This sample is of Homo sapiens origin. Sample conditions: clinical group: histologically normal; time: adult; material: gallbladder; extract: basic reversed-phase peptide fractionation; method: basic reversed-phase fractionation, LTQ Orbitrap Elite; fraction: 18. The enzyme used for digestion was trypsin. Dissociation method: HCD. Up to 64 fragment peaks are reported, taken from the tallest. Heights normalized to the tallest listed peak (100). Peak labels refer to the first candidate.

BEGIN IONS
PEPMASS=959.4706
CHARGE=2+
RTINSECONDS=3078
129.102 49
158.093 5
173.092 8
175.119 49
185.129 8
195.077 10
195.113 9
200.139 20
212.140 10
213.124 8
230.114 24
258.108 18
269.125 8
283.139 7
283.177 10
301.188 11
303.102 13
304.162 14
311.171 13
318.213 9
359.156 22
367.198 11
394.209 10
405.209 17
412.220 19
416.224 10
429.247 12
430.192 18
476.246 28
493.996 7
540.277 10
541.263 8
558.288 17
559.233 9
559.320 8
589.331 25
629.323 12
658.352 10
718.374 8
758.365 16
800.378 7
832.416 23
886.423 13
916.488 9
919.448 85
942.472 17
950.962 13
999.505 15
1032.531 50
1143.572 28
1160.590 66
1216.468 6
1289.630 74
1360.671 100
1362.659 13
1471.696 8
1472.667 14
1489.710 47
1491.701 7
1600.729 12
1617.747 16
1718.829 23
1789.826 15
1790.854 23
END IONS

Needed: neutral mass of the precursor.
1916.927 Da, from (m/z − 1.00728) × 2.

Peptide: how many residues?
Length: 17 residues.

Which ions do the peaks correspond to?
{"y(1)": 175.119, "y(2)": 304.162, "y(3)": 405.209, "y(4)": 476.246, "y(5)": 589.331, "y(6)": 718.374, "y(7)": 832.416, "y(8)": 919.448, "y(9)": 1032.531, "y(10)": 1160.590, "y(11)": 1289.630, "y(12)": 1360.671, "y(13)": 1489.710, "y(15)": 1718.829, "b(2)": 200.139, "b(3)": 301.188, "b(4)": 429.247, "b(5)": 558.288, "b(6)": 629.323, "b(7)": 758.365, "b(8)": 886.423, "b(9)": 999.505, "y(1)-NH3": 158.093, "y(10)-NH3": 1143.572, "y(13)-H2O": 1471.696, "y(14)-H2O++": 800.378, "b(3)-H2O": 283.177, "b(4)-NH3": 412.220, "b(5)-H2O": 540.277, "b(5)-NH3": 541.263, "parent-NH3++": 950.962, "internal AT": 173.092, "internal LA": 185.129, "internal TQ": 230.114, "internal QQ(deam)": 258.108, "internal TQQ(deam)": 359.156, "internal ATQQ(deam)": 430.192}

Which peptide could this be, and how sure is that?
KATQQ(deam)AEQLSNELATER (high, 90%)

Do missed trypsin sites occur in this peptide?
Missed cleavages: 1; C-terminal to K1.

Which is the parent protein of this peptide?
Myosin-11 (MYH11, P35749), residues 1761 to 1777.

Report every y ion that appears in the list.
y1, y2, y3, y4, y5, y6, y7, y8, y9, y10, y11, y12, y13 and y15.

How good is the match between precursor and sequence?
From the calculated m/z, 959.4793, an error of -9.0 ppm follows.